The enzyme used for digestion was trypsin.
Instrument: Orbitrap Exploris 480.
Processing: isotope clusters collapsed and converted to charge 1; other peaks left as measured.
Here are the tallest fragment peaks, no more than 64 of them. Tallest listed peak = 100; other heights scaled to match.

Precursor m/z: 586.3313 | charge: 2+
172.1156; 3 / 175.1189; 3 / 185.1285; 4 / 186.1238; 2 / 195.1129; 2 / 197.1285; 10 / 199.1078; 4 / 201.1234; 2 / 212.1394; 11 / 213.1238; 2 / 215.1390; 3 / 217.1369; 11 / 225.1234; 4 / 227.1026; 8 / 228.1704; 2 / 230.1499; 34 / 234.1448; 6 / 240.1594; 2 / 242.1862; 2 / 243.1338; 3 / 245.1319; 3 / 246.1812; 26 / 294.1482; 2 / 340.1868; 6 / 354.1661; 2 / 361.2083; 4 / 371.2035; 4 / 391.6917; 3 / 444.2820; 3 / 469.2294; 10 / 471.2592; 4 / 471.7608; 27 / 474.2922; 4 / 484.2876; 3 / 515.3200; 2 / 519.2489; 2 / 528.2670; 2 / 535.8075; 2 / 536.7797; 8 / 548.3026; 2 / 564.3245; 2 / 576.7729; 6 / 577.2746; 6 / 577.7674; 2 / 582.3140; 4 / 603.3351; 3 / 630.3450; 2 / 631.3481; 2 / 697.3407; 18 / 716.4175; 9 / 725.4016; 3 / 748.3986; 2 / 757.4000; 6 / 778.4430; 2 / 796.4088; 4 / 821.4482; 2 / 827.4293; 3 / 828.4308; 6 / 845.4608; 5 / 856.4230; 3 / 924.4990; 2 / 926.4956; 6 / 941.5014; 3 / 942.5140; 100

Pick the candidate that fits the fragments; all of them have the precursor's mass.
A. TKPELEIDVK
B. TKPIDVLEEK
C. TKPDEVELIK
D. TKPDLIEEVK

Candidate A. b and y ion matches: 10 for A, 5 for B, 5 for C and 7 for D.

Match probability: 99%
What each peak is: internal PE-CO at 199.1078 | b(2)-H2O at 212.1394 | b(2)-NH3 at 213.1238 | internal EL-CO at 215.1390 | internal EL-H2O at 225.1234 | internal PE at 227.1026 | y(2)-H2O at 228.1704 | b(2) at 230.1499 | internal EL at 243.1338 | y(2) at 246.1812 | internal PEL at 340.1868 | y(3) at 361.2083 | internal PELE at 469.2294 | y(8) 2+ at 471.7608 | y(4) at 474.2922 | y(9) 2+ at 535.8075 | internal PELEI at 582.3140 | y(5) at 603.3351 | internal PELEID at 697.3407 | y(6) at 716.4175 | y(7)-NH3 at 828.4308 | y(7) at 845.4608 | y(8)-H2O at 924.4990 | y(8) at 942.5140